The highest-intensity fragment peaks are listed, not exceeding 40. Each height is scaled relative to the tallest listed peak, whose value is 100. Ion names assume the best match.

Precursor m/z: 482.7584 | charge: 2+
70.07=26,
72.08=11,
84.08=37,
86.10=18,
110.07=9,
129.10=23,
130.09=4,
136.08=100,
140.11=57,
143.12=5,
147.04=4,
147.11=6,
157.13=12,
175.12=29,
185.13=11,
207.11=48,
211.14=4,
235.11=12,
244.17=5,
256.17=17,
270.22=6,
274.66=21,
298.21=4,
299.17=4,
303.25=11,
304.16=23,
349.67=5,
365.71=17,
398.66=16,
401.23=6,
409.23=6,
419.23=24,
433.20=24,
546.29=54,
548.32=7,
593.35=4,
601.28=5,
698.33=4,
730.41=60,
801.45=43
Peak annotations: 86.10 imm. L/I, 136.08 imm. Y, 175.12 y1+, 207.11 a2+, 235.11 b2+, 256.17 int. AK(+56.03), 270.22 int. K(+56.03)L-CO, 298.21 int. K(+56.03)L, 304.16 y2+, 365.71 y5++, 401.23 y6++, 419.23 b3+, 433.20 y3+, 546.29 y4+, 730.41 y5+, 801.45 y6+
Ranking:
1. YAK(+56.03)LEER [very likely]
Modifications: propionylation on K3; Elemental formula: C43H69N11O14; Theoretical neutral mass: 963.5025 Da; Error: -0.3 ppm; Backbone bonds with an ion: 6 of 6; Protein match: Zinc finger Ran-binding domain-containing protein 2 (ZRANB2, O95218); Measured neutral mass: 963.502 Da; Order not fixed by the main ion series: none

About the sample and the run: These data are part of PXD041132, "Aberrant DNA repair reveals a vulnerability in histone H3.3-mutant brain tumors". Source organism: Homo sapiens. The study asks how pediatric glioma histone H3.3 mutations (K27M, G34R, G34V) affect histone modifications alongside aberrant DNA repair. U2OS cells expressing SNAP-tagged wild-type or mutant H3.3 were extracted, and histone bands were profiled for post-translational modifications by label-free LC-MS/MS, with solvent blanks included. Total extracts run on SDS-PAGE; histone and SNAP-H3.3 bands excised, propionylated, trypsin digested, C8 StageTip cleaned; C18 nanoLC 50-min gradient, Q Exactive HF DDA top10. Sample conditions: strain: U2OS; material: cells (histone gel bands from total extract). Digested with trypsin. Instrument used: Q Exactive HF. Fragmentation used: HCD.